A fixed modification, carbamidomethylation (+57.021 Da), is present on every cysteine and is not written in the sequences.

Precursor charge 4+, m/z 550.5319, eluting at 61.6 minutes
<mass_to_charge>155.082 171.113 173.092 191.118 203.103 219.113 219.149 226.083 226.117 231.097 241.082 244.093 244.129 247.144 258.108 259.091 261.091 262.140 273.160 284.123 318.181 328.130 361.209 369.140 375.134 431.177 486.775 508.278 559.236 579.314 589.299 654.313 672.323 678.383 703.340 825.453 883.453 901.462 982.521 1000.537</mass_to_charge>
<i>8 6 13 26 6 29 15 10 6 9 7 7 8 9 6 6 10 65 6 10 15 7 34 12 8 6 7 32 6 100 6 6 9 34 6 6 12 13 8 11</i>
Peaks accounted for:
155.082 b_2-H2O
171.113 VA internal
173.092 b_2
191.118 AF-CO internal
203.103 TE-CO internal
219.113 AF internal
219.149 FV-CO internal
226.083 EN-H2O internal
231.097 TE internal
241.082 EE-H2O internal
244.093 EN internal
244.129 y_2-H2O
247.144 FV internal
258.108 EQ internal
259.091 EE internal
261.091 ME internal
262.140 y_2
284.123 b_3-H2O
318.181 FVA internal
361.209 y_3
375.134 MEN internal
431.177 b_4
508.278 y_4
559.236 b_5
579.314 y_5
654.313 b_6-H2O
672.323 b_6
678.383 y_6
825.453 y_7
883.453 b_8-H2O
901.462 b_8
982.521 b_9-H2O
1000.537 b_9
Best match: ATEEQLKTVMENFVAFVDK
Posterior probability: 0.99
PTMs: none | Elemental formula: C98H155N23O32S | Calculated mass: 2198.0929 Da | Precursor mass error: +2.5 ppm | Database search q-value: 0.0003 | From protein: Albumin (ALB, P02769) | Protein positions: 562-580

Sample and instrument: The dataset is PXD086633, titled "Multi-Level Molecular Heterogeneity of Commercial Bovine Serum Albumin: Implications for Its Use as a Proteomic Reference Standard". Sampled organism(s): Bos taurus. Conditions of this sample: material: commercial serum albumin preparation; commercial source: Merck-Sigma; extract: reduced, carbamidomethylated, trypsin digest. Proteolysis was carried out with trypsin. Instrument: Q Exactive; fragmentation: HCD.